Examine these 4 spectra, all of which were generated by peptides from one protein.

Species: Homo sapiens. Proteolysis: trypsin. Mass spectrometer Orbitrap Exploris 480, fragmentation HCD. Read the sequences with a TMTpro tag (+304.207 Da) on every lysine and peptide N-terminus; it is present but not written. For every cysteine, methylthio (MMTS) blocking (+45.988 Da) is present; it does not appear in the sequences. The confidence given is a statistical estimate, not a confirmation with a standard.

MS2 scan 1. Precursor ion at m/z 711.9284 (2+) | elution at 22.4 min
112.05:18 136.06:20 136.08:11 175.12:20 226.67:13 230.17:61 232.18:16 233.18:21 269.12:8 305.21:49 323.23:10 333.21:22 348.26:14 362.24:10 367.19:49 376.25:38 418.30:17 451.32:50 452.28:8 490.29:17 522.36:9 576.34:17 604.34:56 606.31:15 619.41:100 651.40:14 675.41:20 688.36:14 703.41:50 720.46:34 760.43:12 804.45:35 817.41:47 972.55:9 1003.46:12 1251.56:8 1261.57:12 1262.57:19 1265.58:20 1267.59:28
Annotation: y3 (619.41), b3 (604.34), y1 (451.32), b4 (703.41), intact tag (305.21), b1 (376.25), b5 (804.45), y4 (720.46), a4 (675.41), a3 (576.34), b2 (490.29), a1 (348.26), y2 (522.36), b7 (972.55)
Potential peptides:
* ANNVTPAK - 0.99

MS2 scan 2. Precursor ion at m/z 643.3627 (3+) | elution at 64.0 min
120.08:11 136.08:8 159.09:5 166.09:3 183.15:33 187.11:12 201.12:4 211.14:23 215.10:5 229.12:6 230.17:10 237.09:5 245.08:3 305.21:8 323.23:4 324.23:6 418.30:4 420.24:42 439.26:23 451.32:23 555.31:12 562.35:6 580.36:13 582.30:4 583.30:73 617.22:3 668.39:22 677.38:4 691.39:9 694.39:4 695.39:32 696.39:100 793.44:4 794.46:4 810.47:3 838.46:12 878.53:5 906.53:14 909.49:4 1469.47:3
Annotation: b3 (696.39), b2 (583.30), b1 (420.24), internal-IP-CO (183.15), y3 (695.39), internal-PLLD (439.26), y1 (451.32), internal-IP (211.14), a3 (668.39), b5 (906.53), y2 (580.36), a2 (555.31), internal-DV-CO (187.11), intact tag (305.21), immonium Y (136.08), internal-LD (229.12), internal-IPL (324.23), y2-H2O (562.35), a5 (878.53), internal-DV (215.10), y4 (794.46), internal-LD-CO (201.12), y3-H2O (677.38), y5 (909.49), b4 (793.44), internal-DE (245.08)
Potential peptides:
* DYIPLLDVDEK - 0.99

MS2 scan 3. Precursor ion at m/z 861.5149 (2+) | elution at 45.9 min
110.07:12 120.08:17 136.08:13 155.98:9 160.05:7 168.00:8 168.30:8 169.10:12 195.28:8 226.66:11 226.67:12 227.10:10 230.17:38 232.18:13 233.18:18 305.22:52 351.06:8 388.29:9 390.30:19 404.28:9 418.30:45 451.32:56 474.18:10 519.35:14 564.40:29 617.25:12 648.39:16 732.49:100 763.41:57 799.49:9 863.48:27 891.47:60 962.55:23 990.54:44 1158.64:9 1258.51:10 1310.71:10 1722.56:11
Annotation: y4 (732.49), b5 (891.47), b4 (763.41), y1 (451.32), intact tag (305.22), b1 (418.30), b6 (990.54), y2 (564.40), a5 (863.48), a6 (962.55), a1 (390.30), b3 (648.39), b2 (519.35), internal-PA (169.10), internal-TEDQ (474.18)
Potential peptides:
* LTEDQVPALK - 0.99

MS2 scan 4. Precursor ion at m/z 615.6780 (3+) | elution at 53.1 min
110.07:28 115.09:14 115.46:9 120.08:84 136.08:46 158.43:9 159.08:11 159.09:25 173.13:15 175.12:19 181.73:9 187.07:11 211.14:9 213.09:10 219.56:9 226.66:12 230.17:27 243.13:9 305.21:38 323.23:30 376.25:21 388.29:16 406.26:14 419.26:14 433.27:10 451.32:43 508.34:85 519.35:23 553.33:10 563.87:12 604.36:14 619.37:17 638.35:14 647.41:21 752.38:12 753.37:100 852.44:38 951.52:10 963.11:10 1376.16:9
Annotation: b4 (753.37), y2 (508.34), immonium F (120.08), y1 (451.32), intact tag (305.21), b5 (852.44), b1 (376.25), b3 (638.35), internal-GE (187.07), internal-GE-CO (159.08), b6 (951.52)
Potential peptides:
* AFDDVVGETVGK - 0.99

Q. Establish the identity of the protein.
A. Microtubule-associated protein 4 (MAP4, P27816).

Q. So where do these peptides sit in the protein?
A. AFDDVVGETVGK (33-44), DYIPLLDVDEK (46-56), LTEDQVPALK (544-553), ANNVTPAK (567-574).

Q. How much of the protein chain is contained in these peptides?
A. That is 41 of 1152 residues, so 4%.